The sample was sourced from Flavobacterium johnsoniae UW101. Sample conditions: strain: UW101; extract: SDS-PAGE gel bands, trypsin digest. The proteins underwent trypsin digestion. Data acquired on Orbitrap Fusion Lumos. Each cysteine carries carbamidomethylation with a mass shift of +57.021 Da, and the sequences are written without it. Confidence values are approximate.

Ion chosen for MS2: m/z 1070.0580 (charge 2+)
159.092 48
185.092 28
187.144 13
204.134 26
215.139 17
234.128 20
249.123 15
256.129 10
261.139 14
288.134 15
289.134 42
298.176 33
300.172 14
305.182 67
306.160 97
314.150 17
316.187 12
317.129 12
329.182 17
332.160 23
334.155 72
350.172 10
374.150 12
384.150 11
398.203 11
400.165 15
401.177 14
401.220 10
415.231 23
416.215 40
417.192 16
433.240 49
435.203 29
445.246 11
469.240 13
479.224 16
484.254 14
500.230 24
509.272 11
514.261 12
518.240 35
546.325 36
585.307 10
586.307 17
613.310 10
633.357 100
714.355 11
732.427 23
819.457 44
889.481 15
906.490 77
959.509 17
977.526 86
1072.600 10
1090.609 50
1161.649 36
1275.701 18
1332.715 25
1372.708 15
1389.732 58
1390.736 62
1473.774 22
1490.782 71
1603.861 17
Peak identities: 204.134: y2 +GK, 305.182: y3 +T, 433.240: y4 +Q, 546.325: y5 +L, 633.357: y6 +S, 732.427: y7 +V, 819.457: y8 +S, 906.490: y9 +S, 977.526: y10 +A, 1090.609: y11 +L, 1161.649: y12 +A, 1275.701: y13 +N, 1332.715: y14 +G, 1389.732: y15 +G, 1490.782: y16 +T, 1603.861: y17 +L, 334.155: b2 +WF, 435.203: b3 +T, 415.231: y4-18, 416.215: y4-17, 959.509: y10-18, 1072.600: y11-18, 1372.708: y15-17, 417.192: b3-18, 518.240: b4-18, 306.160: a2, 187.144: internal-TL-28, 215.139: internal-TL, 249.123: internal-FT, 298.176: internal-TTL-18, 316.187: internal-TTL, 329.182: internal-SLQ, 332.160: internal-FTT-18, 350.172: internal-FTT, 159.092: Imm-W, 1390.736: y15 M+1
Assignment: WFTTLTGGNALASSVSLQTGK
Confidence: near certain, 99%
Modifications: none
Chemical formula: C95H151N25O31
Theoretical neutral mass: 2138.1008 Da
Intensity explained: 76%
Backbone bonds with an ion: 18 of 20
Source protein: Regulator of chromosome condensation, RCC1 (Fjoh_1189, A5FKP6)